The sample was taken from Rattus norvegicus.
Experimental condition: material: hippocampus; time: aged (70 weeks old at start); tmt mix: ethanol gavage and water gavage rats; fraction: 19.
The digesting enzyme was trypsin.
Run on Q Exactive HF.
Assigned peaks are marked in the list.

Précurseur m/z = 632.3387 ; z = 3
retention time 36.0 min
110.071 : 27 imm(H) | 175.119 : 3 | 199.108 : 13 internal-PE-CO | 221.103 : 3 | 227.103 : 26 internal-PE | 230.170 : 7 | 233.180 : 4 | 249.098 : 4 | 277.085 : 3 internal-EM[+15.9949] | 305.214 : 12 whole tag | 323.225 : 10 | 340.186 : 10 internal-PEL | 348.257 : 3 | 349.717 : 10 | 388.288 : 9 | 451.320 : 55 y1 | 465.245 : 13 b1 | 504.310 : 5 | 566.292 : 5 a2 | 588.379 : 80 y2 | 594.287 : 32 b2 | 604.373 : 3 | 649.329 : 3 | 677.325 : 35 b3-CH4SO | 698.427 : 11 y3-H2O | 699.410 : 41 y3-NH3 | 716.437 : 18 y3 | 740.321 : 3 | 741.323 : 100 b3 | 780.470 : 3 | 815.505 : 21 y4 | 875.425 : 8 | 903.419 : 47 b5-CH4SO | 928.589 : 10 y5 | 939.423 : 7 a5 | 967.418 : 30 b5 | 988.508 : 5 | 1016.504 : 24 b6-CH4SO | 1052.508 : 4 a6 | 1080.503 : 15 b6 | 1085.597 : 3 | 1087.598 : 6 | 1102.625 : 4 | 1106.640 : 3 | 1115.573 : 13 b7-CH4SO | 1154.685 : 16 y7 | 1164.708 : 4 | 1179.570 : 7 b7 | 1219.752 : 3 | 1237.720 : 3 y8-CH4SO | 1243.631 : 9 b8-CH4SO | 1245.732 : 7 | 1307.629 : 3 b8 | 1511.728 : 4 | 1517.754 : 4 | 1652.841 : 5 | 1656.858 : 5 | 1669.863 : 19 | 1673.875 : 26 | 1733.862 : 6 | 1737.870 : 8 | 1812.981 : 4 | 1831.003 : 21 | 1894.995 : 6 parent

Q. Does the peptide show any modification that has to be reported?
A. Yes. To report: a TMTpro tag on the N-terminus, carbamidomethylation on C1, oxidation on M3 and a TMTpro tag on K10.

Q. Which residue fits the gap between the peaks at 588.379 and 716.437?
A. Between the peaks lies a gap of 128.058, matching glutamine (Q), for which the residue mass is 128.059.

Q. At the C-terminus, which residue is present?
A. Lysine (K).

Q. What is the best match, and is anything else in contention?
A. [+304.2071]-C[+57.0215]EM[+15.9949]PELVQHK[+304.2071] (0.99)

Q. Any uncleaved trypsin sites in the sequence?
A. None were missed.

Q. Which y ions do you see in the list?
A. y1, y2, y3, y4, y5 and y7.